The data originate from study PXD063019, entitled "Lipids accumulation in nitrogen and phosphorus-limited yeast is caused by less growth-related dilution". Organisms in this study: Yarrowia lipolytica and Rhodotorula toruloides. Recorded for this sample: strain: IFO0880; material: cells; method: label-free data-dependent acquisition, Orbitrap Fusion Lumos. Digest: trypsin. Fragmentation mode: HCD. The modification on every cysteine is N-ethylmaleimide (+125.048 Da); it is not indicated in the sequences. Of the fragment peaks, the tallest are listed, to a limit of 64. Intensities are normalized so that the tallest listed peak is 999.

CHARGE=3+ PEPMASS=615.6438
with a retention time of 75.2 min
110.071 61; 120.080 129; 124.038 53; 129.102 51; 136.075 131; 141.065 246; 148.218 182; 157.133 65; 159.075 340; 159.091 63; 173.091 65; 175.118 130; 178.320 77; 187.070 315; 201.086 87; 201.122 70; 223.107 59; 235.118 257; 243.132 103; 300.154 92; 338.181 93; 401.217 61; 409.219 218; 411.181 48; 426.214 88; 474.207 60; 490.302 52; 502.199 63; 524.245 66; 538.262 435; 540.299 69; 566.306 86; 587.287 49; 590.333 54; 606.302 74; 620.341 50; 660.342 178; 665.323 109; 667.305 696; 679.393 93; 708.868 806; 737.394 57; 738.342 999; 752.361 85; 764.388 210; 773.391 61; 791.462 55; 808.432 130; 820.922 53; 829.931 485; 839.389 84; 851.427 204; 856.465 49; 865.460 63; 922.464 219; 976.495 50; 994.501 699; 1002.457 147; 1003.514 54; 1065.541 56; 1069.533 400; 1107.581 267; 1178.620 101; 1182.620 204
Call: GELEPHLFAIAEEAYR, very strong, 99%
PTMs: none | Elemental formula: C84H125N21O26 | Theoretical neutral mass: 1843.9105 Da | Precursor error: -0.5 ppm | Explained intensity: 78% | Measured neutral mass: 1843.910 Da | Order taken from the database: G1-E2
Ions assigned: {"y1": 175.118, "y2": 338.181, "y3": 409.219, "y4": 538.262, "y5": 667.305, "y6": 738.342, "y7": 851.427, "y7(2+)": 426.214, "y8": 922.464, "y9": 1069.533, "y10": 1182.620, "y11(2+)": 660.342, "y12(2+)": 708.868, "y13(2+)": 773.391, "y14(2+)": 829.931, "b2": 187.070, "b3": 300.154, "b9": 994.501, "b10": 1107.581, "b11": 1178.620, "y13-H2O(2+)": 764.388, "y14-H2O(2+)": 820.922, "b9-H2O": 976.495, "a2": 159.075, "int. AE-CO": 173.091, "int. AE": 201.086, "int. PH": 235.118, "int. EL": 243.132, "int. PHLFA": 566.306, "int. PHLFAI": 679.393, "imm. H": 110.071, "imm. F": 120.080, "imm. Y": 136.075}